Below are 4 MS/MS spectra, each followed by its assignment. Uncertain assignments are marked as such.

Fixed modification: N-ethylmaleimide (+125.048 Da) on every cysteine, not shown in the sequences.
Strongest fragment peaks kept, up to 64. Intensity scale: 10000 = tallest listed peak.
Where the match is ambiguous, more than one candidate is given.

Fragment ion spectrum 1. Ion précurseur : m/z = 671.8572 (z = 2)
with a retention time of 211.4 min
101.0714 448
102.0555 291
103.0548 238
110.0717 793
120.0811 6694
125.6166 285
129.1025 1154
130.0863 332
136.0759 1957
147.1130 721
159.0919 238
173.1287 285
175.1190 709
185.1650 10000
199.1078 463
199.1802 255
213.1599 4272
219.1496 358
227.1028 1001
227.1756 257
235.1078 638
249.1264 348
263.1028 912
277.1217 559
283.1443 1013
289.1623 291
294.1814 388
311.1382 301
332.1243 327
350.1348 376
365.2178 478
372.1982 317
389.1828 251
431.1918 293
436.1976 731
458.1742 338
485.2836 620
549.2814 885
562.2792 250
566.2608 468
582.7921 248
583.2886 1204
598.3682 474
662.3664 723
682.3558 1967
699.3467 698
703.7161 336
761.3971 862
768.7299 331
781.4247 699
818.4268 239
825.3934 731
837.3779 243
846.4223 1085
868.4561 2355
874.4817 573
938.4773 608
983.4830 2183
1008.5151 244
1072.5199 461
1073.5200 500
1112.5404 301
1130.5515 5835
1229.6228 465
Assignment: LVFDSVVW[Dioxidation]AFK
P(correct): 0.90
Lower-ranked matches: none
Identified fragments: imm. F = 120.0811, y1-H2O = 129.1025, y1-NH3 = 130.0863, y1 = 147.1130, imm. W = 159.0919, a2 = 185.1650, b2 = 213.1599, int FD-CO = 235.1078, int FD = 263.1028, y2 = 294.1814, int FDS-H2O = 332.1243, int FDS = 350.1348, y3 = 365.2178, int VW[Dioxidation]A = 389.1828, y4-NH3 = 566.2608, y4 = 583.2886, y5 = 682.3558, y6 = 781.4247, y7 = 868.4561, y8 = 983.4830, y9-H2O = 1112.5404, y9 = 1130.5515, y10 = 1229.6228

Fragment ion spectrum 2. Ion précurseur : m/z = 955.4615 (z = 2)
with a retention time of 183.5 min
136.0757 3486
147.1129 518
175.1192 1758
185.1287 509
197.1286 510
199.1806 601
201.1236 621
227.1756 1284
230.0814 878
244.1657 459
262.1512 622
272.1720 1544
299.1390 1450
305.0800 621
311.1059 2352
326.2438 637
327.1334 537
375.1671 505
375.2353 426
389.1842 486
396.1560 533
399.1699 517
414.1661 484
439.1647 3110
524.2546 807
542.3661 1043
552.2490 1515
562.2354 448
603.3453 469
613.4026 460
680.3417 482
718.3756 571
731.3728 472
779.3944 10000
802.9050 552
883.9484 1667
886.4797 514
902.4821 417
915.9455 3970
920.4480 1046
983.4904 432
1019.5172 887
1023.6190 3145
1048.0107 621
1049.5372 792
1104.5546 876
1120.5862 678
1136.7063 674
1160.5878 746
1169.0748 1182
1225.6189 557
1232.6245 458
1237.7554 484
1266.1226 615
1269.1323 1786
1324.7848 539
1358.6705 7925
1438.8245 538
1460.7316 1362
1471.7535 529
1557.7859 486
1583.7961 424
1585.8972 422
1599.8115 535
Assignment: YM[Oxidation]QLPNQVW[Oxidation]DDIISR
P(correct): 0.90
Lower-ranked matches: none
Identified fragments: imm. Y = 136.0757, y1 = 175.1192, y2 = 262.1512, b2 = 311.1059, b3-CH4SO = 375.1671, y3 = 375.2353, int M[Oxidation]QL = 389.1842, b3 = 439.1647, a4 = 524.2546, b4 = 552.2490, y5 = 603.3453, y6 = 718.3756, y7 = 920.4480, y8 = 1019.5172, y11 = 1358.6705, y12 = 1471.7535, y13 = 1599.8115

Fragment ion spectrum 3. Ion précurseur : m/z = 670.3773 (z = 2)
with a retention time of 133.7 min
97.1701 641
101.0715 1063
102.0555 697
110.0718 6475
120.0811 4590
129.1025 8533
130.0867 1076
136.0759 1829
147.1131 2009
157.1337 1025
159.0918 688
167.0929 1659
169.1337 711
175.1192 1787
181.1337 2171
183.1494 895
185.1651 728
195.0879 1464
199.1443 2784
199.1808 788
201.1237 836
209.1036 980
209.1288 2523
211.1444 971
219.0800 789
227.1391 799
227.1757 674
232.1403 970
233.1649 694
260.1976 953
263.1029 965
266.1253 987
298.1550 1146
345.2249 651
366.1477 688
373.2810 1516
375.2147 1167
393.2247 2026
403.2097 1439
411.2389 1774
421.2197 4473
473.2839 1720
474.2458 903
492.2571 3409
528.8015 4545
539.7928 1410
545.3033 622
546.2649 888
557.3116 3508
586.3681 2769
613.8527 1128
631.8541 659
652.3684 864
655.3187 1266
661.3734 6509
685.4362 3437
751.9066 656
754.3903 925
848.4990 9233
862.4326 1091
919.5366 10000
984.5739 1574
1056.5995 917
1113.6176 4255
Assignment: [Acetyl]-ALGHAYVIQLGR
P(correct): 0.85
Lower-ranked matches: something else (confidence 0.15)
Identified fragments: imm. Q = 101.0715, imm. H = 110.0718, imm. Y = 136.0759, int GH-CO = 167.0929, y1 = 175.1192, int GH = 195.0879, a2 = 199.1443, int HA = 209.1036, b2-H2O = 209.1288, b2 = 227.1391, y2 = 232.1403, int GHA = 266.1253, y3 = 345.2249, a4 = 393.2247, b4-H2O = 403.2097, b4 = 421.2197, y4 = 473.2839, b5-H2O = 474.2458, b5 = 492.2571, y9 2+ = 528.8015, y10 2+ = 557.3116, y5 = 586.3681, y11 2+ = 613.8527, b6 = 655.3187, prec-H2O 2+ = 661.3734, y6 = 685.4362, b7 = 754.3903, y7 = 848.4990, y8 = 919.5366, y9 = 1056.5995, y10 = 1113.6176

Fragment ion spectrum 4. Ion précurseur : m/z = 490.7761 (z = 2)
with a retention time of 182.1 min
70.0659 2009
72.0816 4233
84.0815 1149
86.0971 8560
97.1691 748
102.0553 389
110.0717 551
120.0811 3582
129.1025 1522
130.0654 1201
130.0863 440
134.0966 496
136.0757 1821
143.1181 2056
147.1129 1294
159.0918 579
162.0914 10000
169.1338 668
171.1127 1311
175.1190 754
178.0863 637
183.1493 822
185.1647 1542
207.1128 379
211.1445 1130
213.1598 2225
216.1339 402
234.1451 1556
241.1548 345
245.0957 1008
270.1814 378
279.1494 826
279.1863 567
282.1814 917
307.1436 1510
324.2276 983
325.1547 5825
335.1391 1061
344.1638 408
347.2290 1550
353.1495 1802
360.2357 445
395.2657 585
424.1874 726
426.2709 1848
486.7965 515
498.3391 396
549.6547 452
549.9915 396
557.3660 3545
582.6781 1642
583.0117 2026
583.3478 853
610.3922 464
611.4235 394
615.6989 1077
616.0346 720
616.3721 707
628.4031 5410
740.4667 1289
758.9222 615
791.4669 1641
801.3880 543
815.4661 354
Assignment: [Acetyl]-FYAPILSK
P(correct): 0.75
Lower-ranked matches: something else (confidence 0.25)
Identified fragments: imm. P = 70.0659, imm. K-NH3 = 84.0815, imm. L/I = 86.0971, imm. F = 120.0811, y1-H2O = 129.1025, y1-NH3 = 130.0863, imm. Y = 136.0757, y1 = 147.1129, a1 = 162.0914, int PI-CO = 183.1493, int PI = 211.1445, y2-H2O = 216.1339, y2 = 234.1451, y5-H2O 2+ = 270.1814, y5 2+ = 279.1863, int API = 282.1814, int PIL = 324.2276, a2 = 325.1547, b2-H2O = 335.1391, y3 = 347.2290, b2 = 353.1495, int APIL = 395.2657, b3 = 424.1874, y5 = 557.3660, y6-H2O = 610.3922, y6 = 628.4031, y7 = 791.4669

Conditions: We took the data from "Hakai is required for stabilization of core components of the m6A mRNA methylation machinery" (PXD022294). organism=Drosophila melanogaster. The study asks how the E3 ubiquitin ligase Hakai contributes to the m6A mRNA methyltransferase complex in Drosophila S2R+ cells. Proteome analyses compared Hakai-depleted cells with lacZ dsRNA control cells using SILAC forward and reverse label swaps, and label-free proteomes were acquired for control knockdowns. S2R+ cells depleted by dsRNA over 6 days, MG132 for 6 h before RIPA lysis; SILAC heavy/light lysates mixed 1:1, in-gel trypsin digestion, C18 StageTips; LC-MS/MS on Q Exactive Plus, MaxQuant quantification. Digestion was done with trypsin. MS2 spectra: HCD, acquired on Q Exactive Plus.